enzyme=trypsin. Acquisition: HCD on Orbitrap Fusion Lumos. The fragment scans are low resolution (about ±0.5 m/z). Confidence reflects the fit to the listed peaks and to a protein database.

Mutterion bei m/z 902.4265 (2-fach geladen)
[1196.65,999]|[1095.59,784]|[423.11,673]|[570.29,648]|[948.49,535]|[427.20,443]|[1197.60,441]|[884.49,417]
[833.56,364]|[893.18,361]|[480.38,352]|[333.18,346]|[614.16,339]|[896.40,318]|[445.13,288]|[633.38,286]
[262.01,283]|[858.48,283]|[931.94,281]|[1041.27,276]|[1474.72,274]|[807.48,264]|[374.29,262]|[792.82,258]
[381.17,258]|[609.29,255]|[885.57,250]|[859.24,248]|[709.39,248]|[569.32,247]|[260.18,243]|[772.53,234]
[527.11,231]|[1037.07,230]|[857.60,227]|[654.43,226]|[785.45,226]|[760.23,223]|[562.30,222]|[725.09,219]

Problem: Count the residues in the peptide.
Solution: Peptide length = 15 residues.

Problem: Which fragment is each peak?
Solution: y2 at 260.18 | y5 at 633.38 | y7 at 833.56 | y8 at 948.49 | y9 at 1095.59 | y10 at 1196.65 | y12 at 1474.72 | b4 at 445.13 | b6 at 709.39 | y3-NH3 at 374.29 | y13-H2O^2 at 785.45 | b4-H2O at 427.20 | p-H2O^2 at 893.18 | y10 iso1 at 1197.60

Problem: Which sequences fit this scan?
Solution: ESLDYTFDTVNQMIK (prob. 0.99)

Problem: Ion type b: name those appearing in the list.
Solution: b4 and b6.